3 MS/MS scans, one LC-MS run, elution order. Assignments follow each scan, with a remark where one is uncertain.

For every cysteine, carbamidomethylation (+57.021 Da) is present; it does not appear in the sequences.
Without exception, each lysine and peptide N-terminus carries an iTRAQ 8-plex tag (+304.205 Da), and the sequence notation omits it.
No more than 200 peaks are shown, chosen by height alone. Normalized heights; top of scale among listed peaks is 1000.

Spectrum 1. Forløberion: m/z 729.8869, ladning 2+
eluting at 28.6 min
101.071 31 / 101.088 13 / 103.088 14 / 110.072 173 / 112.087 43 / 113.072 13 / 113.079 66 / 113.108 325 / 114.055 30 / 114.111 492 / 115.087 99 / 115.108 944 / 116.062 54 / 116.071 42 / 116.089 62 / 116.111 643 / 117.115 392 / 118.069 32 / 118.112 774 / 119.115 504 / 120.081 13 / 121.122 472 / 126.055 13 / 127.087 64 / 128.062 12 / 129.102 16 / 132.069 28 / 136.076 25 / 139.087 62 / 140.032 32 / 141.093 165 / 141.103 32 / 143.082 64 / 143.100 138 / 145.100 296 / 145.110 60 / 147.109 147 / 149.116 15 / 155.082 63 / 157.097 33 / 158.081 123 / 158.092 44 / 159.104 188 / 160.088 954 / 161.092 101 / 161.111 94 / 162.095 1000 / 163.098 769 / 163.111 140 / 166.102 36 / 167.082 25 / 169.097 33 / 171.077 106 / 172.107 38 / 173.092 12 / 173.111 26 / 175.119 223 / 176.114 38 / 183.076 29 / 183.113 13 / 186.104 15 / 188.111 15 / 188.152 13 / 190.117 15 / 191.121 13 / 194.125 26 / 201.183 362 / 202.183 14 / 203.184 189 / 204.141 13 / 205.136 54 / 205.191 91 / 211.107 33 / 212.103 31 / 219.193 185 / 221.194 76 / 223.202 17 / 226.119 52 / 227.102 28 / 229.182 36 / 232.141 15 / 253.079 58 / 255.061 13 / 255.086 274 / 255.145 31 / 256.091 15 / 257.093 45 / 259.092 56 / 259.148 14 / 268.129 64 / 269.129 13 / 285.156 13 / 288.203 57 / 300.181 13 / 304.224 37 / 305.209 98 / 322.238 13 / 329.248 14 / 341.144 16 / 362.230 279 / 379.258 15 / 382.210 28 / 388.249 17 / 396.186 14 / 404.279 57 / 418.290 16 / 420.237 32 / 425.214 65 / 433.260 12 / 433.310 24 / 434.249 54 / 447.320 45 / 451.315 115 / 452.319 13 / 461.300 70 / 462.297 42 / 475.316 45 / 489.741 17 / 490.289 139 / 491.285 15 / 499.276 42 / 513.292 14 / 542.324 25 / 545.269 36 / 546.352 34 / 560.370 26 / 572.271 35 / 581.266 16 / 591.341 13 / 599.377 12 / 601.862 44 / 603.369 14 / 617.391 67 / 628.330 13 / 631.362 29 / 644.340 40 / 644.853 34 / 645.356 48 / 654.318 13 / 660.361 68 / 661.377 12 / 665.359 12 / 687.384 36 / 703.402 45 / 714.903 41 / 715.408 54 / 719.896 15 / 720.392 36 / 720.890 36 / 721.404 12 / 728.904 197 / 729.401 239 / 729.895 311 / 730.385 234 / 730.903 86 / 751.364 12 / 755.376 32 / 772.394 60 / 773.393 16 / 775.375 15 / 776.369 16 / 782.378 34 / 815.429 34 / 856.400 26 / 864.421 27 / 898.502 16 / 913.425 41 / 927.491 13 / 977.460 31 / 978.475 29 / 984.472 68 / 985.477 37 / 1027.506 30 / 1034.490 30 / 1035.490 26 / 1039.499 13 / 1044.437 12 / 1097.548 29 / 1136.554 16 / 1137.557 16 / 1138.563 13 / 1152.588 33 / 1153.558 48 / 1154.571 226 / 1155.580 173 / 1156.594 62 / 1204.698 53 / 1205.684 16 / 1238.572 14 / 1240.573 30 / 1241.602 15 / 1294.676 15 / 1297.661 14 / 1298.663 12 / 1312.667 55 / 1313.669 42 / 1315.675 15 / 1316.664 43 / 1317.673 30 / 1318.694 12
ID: GLAGPP(ox)GM(ox)P(ox)GPR (speculative, 30%) or GLAGP(ox)P(ox)GMP(ox)GPR (speculative, 10%) or none of these (tentative, 60%)
The peaks do not settle the modification site.
Peak identities for the first candidate: 112.09 [imm R-17], 113.11 [reporter ion], 114.11 [reporter ion], 115.11 [reporter ion], 116.11 [reporter ion], 117.12 [reporter ion], 118.11 [reporter ion], 119.12 [reporter ion], 121.12 [reporter ion], 158.09 [y1-17], 175.12 [y1], 255.15 [y2-17], 362.23 [b1], 425.21 [y4-17], 447.32 [a2], 475.32 [b2], 546.35 [b3], 603.37 [b4], 720.89 [precursor-18^2], 856.40 [y8], 913.43 [y9], 984.47 [y10], 985.48 [y10 iso1], 1097.55 [y11]

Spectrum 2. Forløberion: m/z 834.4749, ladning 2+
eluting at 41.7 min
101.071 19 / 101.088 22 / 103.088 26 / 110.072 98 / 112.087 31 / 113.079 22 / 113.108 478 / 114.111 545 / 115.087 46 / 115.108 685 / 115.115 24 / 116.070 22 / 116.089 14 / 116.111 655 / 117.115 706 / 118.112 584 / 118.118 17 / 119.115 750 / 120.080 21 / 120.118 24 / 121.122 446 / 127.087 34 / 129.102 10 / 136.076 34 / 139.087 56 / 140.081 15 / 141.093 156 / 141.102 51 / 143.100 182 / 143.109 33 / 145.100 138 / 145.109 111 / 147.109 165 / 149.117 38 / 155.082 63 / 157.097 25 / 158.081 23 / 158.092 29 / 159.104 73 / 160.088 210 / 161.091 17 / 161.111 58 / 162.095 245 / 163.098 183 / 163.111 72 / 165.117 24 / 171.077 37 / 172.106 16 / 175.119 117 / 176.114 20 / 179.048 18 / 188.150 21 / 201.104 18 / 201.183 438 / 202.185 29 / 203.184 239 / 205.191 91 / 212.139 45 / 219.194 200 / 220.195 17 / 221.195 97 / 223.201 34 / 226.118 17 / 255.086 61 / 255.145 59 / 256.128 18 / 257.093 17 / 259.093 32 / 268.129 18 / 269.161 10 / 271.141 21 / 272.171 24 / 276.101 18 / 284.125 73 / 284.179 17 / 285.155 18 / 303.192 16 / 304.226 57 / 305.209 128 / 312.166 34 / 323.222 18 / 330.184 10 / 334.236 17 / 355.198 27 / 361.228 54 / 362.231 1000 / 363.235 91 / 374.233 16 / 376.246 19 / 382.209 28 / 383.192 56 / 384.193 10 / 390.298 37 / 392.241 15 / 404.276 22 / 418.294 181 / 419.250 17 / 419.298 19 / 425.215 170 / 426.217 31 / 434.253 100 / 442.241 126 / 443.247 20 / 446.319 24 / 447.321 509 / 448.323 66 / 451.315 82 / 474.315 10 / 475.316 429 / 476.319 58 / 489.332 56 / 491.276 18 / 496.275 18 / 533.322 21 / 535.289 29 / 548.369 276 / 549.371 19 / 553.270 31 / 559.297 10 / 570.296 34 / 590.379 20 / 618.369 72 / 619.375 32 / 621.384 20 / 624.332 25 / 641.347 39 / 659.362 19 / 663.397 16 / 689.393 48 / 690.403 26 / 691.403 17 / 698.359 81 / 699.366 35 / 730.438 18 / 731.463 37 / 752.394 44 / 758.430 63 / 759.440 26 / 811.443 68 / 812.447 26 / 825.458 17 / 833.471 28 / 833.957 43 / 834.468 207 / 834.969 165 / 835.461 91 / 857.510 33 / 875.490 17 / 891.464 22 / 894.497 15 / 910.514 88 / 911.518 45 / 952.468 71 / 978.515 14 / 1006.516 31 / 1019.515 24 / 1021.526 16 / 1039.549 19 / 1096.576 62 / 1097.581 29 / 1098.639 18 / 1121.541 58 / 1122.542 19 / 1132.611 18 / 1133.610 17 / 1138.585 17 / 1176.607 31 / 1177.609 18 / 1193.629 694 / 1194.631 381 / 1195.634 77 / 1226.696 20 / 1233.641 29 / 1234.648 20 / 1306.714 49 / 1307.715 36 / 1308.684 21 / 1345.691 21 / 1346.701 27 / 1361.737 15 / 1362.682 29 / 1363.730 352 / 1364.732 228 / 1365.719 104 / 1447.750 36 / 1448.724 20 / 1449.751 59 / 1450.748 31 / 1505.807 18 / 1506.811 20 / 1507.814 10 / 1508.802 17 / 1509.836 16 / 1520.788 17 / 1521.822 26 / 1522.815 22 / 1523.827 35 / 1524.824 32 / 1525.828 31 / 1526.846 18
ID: GLPGEVLGAQP(ox)GPR (fair, 75%) or none of these (speculative, 25%)
Peak identities: 101.07 [imm Q], 112.09 [imm R-17], 113.11 [reporter ion], 114.11 [reporter ion], 115.11 [reporter ion], 115.12 [reporter ion], 116.11 [reporter ion], 117.12 [reporter ion], 118.11 [reporter ion], 118.12 [reporter ion], 119.12 [reporter ion], 120.12 [reporter ion], 121.12 [reporter ion], 127.09 [PG-28 internal], 155.08 [PG internal], 158.09 [y1-17], 171.08 [P(ox)G internal], 175.12 [y1], 255.15 [y2-17], 268.13 [P(ox)GP internal], 272.17 [y2], 284.13 [PGE internal], 312.17 [y3-17], 334.24 [a1], 362.23 [b1], 363.24 [b1 iso1], 383.19 [PGEV internal], 384.19 [PGEV internal iso1], 425.22 [y4-17], 426.22 [y4-17 iso1], 442.24 [y4], 443.25 [y4 iso1], 447.32 [a2], 448.32 [a2 iso1], 475.32 [b2], 476.32 [b2 iso1], 496.28 [PGEVL internal], 553.27 [y5-17], 570.30 [y5], 641.35 [y6], 698.36 [y7], 699.37 [y7 iso1], 730.44 [a5], 758.43 [b5], 759.44 [b5 iso1], 811.44 [y8], 812.45 [y8 iso1], 825.46 [precursor-18^2], 857.51 [b6], 910.51 [y9], 911.52 [y9 iso1], 1021.53 [y10-18], 1039.55 [y10], 1096.58 [y11], 1097.58 [y11 iso1], 1098.64 [b9], 1176.61 [y12-17], 1177.61 [y12-17 iso1], 1193.63 [y12], 1194.63 [y12 iso1], 1195.63 [y12 iso2], 1226.70 [b10], 1306.71 [y13], 1307.72 [y13 iso1]

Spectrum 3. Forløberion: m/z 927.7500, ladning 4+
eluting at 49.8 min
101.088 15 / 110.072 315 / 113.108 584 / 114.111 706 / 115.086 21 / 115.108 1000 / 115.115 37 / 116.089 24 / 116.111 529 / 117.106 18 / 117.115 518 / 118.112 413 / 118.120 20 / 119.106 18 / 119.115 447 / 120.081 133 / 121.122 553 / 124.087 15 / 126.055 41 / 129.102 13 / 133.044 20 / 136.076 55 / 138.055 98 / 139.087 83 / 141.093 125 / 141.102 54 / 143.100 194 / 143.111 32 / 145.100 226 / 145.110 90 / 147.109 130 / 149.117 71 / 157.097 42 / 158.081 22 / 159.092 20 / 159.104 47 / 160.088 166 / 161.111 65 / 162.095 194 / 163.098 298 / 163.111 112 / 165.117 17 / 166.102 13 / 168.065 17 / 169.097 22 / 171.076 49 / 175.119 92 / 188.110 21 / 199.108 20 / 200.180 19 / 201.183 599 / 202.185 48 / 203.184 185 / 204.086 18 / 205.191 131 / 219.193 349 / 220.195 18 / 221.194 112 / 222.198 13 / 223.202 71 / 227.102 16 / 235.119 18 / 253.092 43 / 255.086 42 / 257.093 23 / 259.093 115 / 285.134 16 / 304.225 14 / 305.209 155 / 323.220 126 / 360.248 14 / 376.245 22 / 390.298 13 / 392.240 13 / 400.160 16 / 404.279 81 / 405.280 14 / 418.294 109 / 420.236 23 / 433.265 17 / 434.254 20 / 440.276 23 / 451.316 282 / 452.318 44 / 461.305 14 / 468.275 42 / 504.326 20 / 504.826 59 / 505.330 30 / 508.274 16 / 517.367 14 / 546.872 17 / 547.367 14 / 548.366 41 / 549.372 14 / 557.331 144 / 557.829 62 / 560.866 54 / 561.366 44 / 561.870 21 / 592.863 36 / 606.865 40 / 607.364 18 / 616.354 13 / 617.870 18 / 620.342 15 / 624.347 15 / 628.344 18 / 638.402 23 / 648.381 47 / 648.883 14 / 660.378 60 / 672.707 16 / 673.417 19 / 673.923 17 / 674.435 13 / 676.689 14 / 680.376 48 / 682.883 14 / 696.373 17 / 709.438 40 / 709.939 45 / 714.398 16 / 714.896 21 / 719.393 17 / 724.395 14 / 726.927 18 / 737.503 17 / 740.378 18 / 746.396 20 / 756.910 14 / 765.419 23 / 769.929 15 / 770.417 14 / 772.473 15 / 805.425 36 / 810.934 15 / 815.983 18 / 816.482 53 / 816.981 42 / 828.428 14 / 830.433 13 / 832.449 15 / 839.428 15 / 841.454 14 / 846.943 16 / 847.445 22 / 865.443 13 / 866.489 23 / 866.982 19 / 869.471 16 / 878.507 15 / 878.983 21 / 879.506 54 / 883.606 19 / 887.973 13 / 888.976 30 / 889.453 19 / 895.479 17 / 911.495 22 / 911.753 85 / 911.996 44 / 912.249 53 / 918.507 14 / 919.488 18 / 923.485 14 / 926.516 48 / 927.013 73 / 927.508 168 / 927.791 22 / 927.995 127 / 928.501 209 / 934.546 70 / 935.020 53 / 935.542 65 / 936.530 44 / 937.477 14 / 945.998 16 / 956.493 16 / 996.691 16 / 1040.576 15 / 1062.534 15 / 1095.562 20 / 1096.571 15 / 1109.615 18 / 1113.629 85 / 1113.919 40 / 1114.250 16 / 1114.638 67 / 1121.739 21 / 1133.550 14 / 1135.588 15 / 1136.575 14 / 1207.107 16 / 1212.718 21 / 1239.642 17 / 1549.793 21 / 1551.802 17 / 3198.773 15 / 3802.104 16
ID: LVRPEVDVM(ox)CTAFHDNEETFLKK with an M+1 precursor (fair, 75%) or none of these (speculative, 25%)
Peak identities: 110.07 [imm H], 113.11 [reporter ion], 114.11 [reporter ion], 115.11 [reporter ion], 115.12 [reporter ion], 116.11 [reporter ion], 117.11 [reporter ion], 117.12 [reporter ion], 118.11 [reporter ion], 118.12 [reporter ion], 119.11 [reporter ion], 119.12 [reporter ion], 121.12 [reporter ion], 133.04 [imm C(cam)], 305.21 [cleaved tag], 390.30 [a1], 418.29 [b1], 451.32 [y1], 452.32 [y1 iso1], 517.37 [b2], 557.33 [b7^2], 557.83 [b7^2 iso1], 606.87 [b8^2], 607.36 [b8^2 iso1], 672.71 [y11^3], 680.38 [b9^2], 696.37 [y12^3], 810.93 [b11^2], 865.44 [y16^3], 866.49 [y9^2], 883.61 [y2], 911.50 [precursor-64^4], 911.75 [precursor-64^4 iso1], 912.00 [precursor-64^4 iso2], 912.25 [precursor-64^4 iso3], 935.02 [y10^2], 996.69 [y3], 1113.63 [b7], 1114.64 [b7 iso1], 1212.72 [b8]

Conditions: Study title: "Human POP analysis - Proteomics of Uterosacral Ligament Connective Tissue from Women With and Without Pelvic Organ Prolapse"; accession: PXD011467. The biological material was derived from Homo sapiens. Tissue ground in liquid nitrogen, extracted in SDS/DTT/Tris buffer at 95 °C with sonication, tryptic digestion, iTRAQ labelling, LC-MS/MS on a Q Exactive. Proteolysis was carried out with trypsin. Acquired on Q Exactive.